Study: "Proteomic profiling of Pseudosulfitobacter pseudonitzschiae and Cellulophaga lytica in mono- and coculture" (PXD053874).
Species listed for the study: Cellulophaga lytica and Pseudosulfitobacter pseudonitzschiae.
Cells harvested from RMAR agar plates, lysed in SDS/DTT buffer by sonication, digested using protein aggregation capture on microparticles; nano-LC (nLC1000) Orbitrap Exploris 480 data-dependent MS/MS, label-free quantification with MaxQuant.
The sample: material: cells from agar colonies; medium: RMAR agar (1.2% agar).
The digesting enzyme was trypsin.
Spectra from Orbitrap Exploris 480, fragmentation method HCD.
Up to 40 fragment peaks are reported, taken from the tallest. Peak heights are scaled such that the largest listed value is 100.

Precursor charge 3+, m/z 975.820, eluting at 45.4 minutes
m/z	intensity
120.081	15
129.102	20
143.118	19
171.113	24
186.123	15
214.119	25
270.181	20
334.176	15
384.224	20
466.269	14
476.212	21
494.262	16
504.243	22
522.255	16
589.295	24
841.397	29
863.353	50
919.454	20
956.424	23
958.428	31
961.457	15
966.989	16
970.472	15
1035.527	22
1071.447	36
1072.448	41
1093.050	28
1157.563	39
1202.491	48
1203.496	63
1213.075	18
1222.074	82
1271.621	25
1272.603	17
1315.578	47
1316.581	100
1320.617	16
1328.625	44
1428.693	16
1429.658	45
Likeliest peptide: GLVNVEEDINTTYKNFKDLQENWR 0.90
Molecular formula: C129H197N35O43 | Monoisotopic mass: 2924.4305 Da | Intensity explained: 36% | From protein: Chromosome segregation protein (Celly_2408, F0RHF9) | Protein positions: 209-232 | Species: Cellulophaga lytica | Neutral mass: 2924.438 Da
Fragment matches: imm F = 120.081, a2 = 143.118, b2 = 171.113, b3 = 270.181, b4 = 384.224, b5-NH3 = 466.269, internal TTYK = 494.262, b16++ = 919.454, y15-NH3++ = 970.472, y16++ = 1035.527, y17++ = 1093.050, y18++ = 1157.563, y19-H2O++ = 1213.075, y19++ = 1222.074, y20++ = 1271.621, y21++ = 1328.625